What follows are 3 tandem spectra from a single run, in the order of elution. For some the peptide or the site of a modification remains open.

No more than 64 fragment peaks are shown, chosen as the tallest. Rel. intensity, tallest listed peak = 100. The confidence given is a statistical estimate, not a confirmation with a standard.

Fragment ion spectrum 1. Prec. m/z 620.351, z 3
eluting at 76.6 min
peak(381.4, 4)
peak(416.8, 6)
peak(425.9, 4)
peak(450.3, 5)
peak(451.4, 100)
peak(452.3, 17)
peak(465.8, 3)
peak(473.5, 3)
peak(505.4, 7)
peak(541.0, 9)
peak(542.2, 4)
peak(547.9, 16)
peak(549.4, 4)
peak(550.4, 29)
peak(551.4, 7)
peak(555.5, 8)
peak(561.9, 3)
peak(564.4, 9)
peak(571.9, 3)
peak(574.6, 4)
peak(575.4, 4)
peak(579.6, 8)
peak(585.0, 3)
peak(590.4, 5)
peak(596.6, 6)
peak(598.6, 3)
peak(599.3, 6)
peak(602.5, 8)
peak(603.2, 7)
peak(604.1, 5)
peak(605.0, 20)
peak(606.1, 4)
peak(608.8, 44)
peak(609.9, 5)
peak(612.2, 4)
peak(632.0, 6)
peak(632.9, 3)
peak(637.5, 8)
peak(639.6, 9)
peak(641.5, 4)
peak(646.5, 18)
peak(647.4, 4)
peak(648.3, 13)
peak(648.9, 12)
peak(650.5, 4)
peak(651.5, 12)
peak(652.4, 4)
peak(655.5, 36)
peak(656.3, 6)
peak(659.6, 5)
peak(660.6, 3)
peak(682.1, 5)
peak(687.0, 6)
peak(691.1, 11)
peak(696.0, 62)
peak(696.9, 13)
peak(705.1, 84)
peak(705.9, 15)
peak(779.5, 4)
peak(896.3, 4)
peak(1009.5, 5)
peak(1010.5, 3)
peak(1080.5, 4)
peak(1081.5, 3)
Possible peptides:
1) SLHDALC[Carbamidomethyl]VLAQTVK[TMTpro] (almost certain)
Marked peaks: y1 (451.4), y1 13C (452.3), b9^2 (505.4), b10^2 (541.0), y2 (550.4), y2 13C (551.4), b11^2 (605.0), b6 (637.5), b12-H2O^2 (646.5), y3 (651.5), y3 13C (652.4), b12^2 (655.5), b13-H2O^2 (696.0), b13^2 (705.1), y4 (779.5), b8 (896.3), b9 (1009.5), b9 13C (1010.5), b10 (1080.5), b10 13C (1081.5)

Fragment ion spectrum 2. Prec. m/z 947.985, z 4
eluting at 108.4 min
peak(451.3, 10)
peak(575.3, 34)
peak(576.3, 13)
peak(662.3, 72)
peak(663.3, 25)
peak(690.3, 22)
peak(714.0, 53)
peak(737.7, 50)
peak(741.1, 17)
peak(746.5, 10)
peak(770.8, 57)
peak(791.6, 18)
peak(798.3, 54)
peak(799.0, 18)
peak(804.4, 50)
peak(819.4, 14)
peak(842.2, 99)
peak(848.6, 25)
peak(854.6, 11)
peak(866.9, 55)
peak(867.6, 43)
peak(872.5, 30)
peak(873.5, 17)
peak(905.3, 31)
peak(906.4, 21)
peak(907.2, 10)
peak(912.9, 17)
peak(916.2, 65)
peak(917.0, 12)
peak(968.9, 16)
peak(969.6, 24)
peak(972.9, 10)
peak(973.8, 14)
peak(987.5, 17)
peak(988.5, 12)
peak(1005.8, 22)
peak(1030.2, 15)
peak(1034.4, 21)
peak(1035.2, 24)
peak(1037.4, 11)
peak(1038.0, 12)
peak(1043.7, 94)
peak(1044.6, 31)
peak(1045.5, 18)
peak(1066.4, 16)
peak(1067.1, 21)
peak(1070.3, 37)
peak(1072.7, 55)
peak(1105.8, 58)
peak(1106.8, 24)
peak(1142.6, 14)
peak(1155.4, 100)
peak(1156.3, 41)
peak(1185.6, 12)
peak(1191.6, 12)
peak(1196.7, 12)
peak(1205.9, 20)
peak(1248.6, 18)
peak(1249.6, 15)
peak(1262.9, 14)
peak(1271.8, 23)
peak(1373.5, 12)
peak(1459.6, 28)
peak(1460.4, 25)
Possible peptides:
1) [TMTpro]-QTIAHQQQQLTNLQMAAVTMGFGDPLSPLQSM (almost certain)
Marked peaks: y5 (575.3), y5 13C (576.3), y6 (662.3), y6 13C (663.3), b10^2 (741.1), b11^2 (791.6), b12^2 (848.6), y8-H2O (854.6), y8 (872.5), y8 13C (873.5), b13^2 (905.3), y9 (987.5), y9 13C (988.5), b16^2 (1070.3), b17^2 (1105.8), b18^2 (1155.4), y11 (1191.6), b19-H2O^2 (1196.7), b19^2 (1205.9), y12 (1248.6), y12 13C (1249.6), b22^2 (1373.5), b24^2 (1459.6)

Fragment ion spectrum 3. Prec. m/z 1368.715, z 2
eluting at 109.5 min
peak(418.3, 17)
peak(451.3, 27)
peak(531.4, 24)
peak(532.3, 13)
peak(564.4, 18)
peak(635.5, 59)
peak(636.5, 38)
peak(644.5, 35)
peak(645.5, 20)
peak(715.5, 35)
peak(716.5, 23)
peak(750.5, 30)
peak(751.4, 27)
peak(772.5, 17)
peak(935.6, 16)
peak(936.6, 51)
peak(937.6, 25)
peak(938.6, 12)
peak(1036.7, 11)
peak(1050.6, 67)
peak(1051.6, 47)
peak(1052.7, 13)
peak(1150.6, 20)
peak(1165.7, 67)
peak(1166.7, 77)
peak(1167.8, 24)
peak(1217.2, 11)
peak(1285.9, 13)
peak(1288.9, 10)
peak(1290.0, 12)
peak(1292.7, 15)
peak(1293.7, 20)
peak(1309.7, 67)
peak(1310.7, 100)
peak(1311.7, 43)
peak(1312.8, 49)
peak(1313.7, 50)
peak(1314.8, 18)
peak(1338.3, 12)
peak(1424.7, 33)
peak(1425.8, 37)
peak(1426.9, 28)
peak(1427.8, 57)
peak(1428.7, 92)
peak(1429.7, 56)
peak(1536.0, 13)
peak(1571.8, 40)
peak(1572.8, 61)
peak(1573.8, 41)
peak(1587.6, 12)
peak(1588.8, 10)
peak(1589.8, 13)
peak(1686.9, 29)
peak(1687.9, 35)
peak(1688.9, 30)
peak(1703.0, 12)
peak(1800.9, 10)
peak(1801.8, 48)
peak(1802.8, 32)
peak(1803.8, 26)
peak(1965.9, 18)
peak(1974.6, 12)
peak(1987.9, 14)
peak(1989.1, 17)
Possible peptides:
1) [TMTpro]-LLLAGYDDFN[Deamidated]C[Carbamidomethyl]NVWDALK[TMTpro] (about even)
2) [TMTpro]-LLLAGYDDFNC[Carbamidomethyl]N[Deamidated]VWDALK[TMTpro] (less likely)
Marked peaks under the best match: b1 (418.3), y1 (451.3), b2 (531.4), y2 (564.4), y3 (635.5), b3 (644.5), b4 (715.5), y4 (750.5), b5 (772.5), b6 (935.6), y5 (936.6), y5 13C (937.6), b7 (1050.6), b7 13C (1051.6), b8 (1165.7), y8-NH3 (1292.7), y8 (1309.7), b9 (1312.8), b9 13C (1313.7), y9 (1424.7), y9 13C (1425.8), b10 (1427.8), y10 (1571.8), y11 (1686.9), y11 13C (1687.9), b13 (1800.9), y12 (1801.8), y12 13C (1802.8)

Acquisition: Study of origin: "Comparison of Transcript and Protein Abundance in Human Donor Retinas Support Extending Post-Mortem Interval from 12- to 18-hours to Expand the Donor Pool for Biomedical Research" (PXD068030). organism=Homo sapiens. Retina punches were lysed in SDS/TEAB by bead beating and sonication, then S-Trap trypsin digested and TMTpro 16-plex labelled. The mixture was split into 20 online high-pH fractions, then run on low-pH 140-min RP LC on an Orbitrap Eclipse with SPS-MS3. Experimental condition: material: retina (macular punch inferior to fovea); mixed in multiplex: post-mortem interval 12 h and 18 h, 7 donors; fraction: high pH fraction 32% acetonitrile. Peptides were produced with trypsin as the protease. The mass spectrometer used was Orbitrap Eclipse, with CID as the fragmentation method. Fragment masses are of low resolution, good to about 0.5 m/z.